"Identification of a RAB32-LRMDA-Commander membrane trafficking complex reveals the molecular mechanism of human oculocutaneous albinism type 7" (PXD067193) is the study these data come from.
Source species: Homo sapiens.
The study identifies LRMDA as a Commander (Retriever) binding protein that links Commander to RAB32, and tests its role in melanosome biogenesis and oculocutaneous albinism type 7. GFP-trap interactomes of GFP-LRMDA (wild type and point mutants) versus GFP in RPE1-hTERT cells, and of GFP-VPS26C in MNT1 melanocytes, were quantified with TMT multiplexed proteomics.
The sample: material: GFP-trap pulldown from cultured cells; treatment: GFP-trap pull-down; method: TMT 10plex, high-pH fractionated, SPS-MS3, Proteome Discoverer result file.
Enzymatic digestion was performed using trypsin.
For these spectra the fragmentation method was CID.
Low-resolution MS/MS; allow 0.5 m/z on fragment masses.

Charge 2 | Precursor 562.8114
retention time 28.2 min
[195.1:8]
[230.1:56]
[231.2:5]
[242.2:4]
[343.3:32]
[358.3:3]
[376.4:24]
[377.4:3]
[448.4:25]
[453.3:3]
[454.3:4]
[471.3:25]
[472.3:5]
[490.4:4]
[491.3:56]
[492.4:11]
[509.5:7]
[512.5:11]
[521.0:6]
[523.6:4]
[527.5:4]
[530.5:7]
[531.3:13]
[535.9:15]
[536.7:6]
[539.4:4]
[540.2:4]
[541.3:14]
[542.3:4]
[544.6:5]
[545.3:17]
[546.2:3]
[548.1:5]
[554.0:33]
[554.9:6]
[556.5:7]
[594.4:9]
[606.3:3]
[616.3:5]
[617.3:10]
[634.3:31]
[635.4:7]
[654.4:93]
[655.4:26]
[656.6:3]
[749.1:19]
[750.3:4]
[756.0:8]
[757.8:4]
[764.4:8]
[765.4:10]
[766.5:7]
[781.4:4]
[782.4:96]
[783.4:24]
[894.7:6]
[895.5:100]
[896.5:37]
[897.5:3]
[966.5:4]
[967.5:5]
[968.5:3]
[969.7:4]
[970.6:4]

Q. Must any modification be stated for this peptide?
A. Yes: a TMT 6/10/11-plex tag on K7.

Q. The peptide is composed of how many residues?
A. Number of residues: 7.

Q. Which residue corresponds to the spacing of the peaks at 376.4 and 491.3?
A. Gap of 114.9 observed, consistent with residue mass 115.0 for aspartate (D).

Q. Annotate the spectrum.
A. 376.4: y(1) +K[TMT6plex] | 491.3: y(2) +D | 654.4: y(3) +Y | 782.4: y(4) +Q | 895.5: y(5) +I | 448.4: y(5)++ | 512.5: y(6)++ +Q | 230.1: b(2) +TQ | 343.3: b(3) +I | 471.3: b(4) +Q | 634.3: b(5) +Y | 358.3: y(1)-H2O | 764.4: y(4)-H2O | 765.4: y(4)-NH3 | 453.3: b(4)-H2O | 454.3: b(4)-NH3 | 616.3: b(5)-H2O | 617.3: b(5)-NH3 | 554.0: p-H2O++ | 377.4: y(1) 13C | 472.3: b(4) 13C | 492.4: y(2) 13C | 635.4: b(5) 13C | 655.4: y(3) 13C | 783.4: y(4) 13C | 896.5: y(5) 13C

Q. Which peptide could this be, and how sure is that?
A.
  TQIQYDK[TMT6plex] (confidence 0.99)

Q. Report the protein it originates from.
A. Tripartite motif-containing protein 5 (TRIM5, Q9C035), residues 172 to 178.

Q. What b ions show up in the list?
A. b2, b3, b4 and b5.

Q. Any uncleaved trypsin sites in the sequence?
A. No missed sites.

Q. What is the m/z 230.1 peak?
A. The peak at m/z 230.1 is assigned to b(2), which represents the first 2 residues (TQ), charge 1+.